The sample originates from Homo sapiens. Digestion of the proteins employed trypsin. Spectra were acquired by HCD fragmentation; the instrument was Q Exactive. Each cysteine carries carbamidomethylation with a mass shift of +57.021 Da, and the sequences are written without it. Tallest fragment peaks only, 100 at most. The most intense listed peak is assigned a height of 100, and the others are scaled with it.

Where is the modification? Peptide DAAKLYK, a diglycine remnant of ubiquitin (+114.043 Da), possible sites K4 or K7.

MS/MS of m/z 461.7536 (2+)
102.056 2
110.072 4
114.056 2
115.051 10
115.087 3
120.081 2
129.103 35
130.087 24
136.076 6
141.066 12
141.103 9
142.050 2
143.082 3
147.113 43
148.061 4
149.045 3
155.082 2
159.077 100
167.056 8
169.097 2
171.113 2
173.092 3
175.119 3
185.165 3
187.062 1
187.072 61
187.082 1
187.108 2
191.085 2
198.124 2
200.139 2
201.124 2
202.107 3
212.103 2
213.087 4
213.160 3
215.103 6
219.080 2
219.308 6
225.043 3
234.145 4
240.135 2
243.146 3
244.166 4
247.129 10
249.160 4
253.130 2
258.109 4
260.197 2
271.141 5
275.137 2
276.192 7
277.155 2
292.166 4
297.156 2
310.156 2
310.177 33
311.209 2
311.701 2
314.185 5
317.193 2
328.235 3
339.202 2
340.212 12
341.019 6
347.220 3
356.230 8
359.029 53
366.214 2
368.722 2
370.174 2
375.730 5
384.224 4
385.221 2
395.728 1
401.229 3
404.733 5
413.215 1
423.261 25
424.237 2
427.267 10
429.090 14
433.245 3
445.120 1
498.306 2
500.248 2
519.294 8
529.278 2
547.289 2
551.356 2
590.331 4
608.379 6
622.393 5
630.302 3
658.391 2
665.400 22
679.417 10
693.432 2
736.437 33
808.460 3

The location is K4: DAAK[GG]LYK. Modification at K4 explains y1 at 147.113, y2 at 310.177 and y3 at 423.261; modification at K7 does not.

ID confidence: secure, 99%
Peaks accounted for: 115.087: AA-CO internal; 129.103: y1-H2O; 130.087: y1-NH3; 136.076: immonium Y; 143.082: AA internal; 147.113: y1; 159.077: a2; 187.072: b2; 249.160: LY-CO internal; 258.109: b3; 277.155: LY internal; 292.166: y2-H2O; 310.177: y2; 314.185: AK[GG] internal; 328.235: K[GG]L-CO internal; 356.230: K[GG]L internal; 368.722: y5 2+; 385.221: AAK[GG] internal; 395.728: y6-NH3 2+; 423.261: y3; 427.267: AK[GG]L internal; 498.306: AAK[GG]L internal; 500.248: b4; 519.294: K[GG]LY internal; 590.331: AK[GG]LY internal; 665.400: y4; 736.437: y5